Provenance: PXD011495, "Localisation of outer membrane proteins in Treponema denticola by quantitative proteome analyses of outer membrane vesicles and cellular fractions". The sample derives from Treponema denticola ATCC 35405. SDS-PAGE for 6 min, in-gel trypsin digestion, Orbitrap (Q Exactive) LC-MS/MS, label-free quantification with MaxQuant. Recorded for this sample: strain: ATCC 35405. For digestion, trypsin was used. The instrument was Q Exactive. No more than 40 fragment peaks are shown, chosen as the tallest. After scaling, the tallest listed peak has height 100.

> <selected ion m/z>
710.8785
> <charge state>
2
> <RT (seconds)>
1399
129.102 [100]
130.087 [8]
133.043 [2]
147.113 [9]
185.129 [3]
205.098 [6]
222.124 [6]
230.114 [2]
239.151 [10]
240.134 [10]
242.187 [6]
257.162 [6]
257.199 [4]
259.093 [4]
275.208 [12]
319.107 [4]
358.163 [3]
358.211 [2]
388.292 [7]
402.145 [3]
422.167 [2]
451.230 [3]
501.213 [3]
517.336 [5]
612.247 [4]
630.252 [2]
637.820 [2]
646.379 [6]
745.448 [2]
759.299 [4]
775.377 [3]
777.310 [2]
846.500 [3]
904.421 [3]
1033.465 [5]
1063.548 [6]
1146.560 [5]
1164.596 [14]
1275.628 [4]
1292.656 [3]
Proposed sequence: KQTGC(cam)TVEELKK
Confidence: 99%
Other contenders: none in contention
Mods: carbamidomethylation on C5
Chemical formula: C59H105N17O21S
Calculated mass: 1419.7392 Da
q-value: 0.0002
Order not shown by the fragments: G4-C5
Labelled peaks: 129.102 (y1-H2O) | 130.087 (y1-NH3) | 133.043 (immonium C(cam)) | 147.113 (y1) | 230.114 (int(QT)) | 239.151 (b2-H2O) | 240.134 (b2-NH3) | 242.187 (int(LK)) | 257.162 (b2) | 257.199 (y2-H2O) | 259.093 (int(EE)) | 275.208 (y2) | 319.107 (int(TGC(cam))) | 358.163 (int(VEE)) | 358.211 (b3) | 388.292 (y3) | 517.336 (y4) | 637.820 (b11 2+) | 646.379 (y5) | 745.448 (y6) | 775.377 (b7) | 846.500 (y7) | 904.421 (b8) | 1033.465 (b9) | 1063.548 (y9) | 1146.560 (b10) | 1164.596 (y10) | 1275.628 (y11-NH3) | 1292.656 (y11)